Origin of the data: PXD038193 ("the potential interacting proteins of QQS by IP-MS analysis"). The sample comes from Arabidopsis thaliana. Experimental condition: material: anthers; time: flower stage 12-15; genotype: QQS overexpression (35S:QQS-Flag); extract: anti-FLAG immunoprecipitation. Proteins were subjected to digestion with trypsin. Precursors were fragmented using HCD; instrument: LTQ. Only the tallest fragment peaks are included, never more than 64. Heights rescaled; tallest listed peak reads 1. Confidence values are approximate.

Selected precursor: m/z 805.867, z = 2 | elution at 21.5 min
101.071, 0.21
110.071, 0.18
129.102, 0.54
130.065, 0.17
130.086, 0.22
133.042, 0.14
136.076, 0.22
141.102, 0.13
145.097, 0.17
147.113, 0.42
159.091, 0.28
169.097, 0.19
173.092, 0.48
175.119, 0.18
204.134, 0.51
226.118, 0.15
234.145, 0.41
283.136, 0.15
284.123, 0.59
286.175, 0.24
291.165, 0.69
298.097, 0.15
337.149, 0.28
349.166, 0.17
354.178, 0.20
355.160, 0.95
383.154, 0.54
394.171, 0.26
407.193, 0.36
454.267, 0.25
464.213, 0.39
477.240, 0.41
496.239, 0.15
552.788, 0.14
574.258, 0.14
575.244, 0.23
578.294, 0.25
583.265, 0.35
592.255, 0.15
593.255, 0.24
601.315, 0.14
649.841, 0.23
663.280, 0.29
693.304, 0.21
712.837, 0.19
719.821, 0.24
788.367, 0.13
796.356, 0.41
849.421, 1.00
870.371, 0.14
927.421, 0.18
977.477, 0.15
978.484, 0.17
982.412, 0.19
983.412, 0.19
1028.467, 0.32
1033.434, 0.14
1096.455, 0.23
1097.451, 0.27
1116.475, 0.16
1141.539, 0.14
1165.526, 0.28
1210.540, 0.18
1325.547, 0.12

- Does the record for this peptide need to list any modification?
  Yes, the peptide has carbamidomethylation on C4.

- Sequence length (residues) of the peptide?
  Residue count: 14.

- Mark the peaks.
  110.071 is immonium H | 129.102 is y1-H2O | 130.086 is y1-NH3 | 133.042 is immonium C(cam) | 136.076 is immonium Y | 145.097 is a2 | 147.113 is y1 | 159.091 is immonium W | 173.092 is b2 | 204.134 is y2 | 286.175 is b3 | 291.165 is y3 | 464.213 is y8²⁺ | 477.240 is y4 | 574.258 is y10-H2O²⁺ | 578.294 is y5 | 583.265 is b5 | 663.280 is y11²⁺ | 719.821 is y12²⁺ | 870.371 is b8 | 927.421 is y8 | 1028.467 is y9 | 1033.434 is b9 | 1116.475 is b10-H2O | 1165.526 is y10 | 1325.547 is y11

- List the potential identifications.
  TALC(cam)HTDAYTWSGK (prob. 0.99)

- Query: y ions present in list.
  y1, y2, y3, y4, y5, y8, y9, y10, y11 and y12.

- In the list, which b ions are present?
  b2, b3, b5, b8 and b9.

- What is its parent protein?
  Alcohol dehydrogenase class-3 (ADH2, Q96533), residues 44 to 57 (other genes whose proteins hold it: 2).

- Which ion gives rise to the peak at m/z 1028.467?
  That's y9 at m/z 1028.467, in other words the last 9 residues (TDAYTWSGK), charge 1+.